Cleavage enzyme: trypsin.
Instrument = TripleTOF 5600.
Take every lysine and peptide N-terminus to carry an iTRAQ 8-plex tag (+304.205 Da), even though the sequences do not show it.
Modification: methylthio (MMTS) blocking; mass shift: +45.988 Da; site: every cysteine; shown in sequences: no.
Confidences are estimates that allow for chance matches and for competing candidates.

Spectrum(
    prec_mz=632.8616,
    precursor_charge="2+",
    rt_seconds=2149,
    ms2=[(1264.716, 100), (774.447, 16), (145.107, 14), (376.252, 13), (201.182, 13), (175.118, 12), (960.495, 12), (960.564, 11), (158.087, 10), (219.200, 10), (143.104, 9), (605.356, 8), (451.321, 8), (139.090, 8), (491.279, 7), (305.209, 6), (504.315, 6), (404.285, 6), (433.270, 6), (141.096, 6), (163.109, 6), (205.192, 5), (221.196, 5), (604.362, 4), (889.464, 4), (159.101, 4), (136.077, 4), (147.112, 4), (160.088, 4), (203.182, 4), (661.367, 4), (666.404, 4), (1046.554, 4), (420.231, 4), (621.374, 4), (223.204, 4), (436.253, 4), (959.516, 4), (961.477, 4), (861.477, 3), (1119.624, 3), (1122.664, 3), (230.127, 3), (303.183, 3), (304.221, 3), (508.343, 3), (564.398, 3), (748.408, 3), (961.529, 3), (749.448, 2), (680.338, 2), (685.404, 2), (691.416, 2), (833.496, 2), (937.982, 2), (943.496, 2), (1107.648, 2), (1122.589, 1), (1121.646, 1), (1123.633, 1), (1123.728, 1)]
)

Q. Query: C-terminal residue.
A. R = arginine.

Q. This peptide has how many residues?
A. Residues: 10.

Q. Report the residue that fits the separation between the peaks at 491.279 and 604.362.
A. With a residue mass of 113.084, leucine or isoleucine (L/I) matches the gap of 113.083.

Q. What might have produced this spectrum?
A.
1. ADLSGITGAR - 0.99

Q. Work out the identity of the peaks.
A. 1264.716 [precursor], 774.447 [y8], 376.252 [b1], 175.118 [y1], 491.279 [b2], 604.362 [b3], 889.464 [y9], 661.367 [y7], 303.183 [y3], 748.408 [b5]

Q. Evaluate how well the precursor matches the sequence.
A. From the calculated m/z, 632.8618, an error of -0.3 ppm follows.

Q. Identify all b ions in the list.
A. b1, b2, b3 and b5.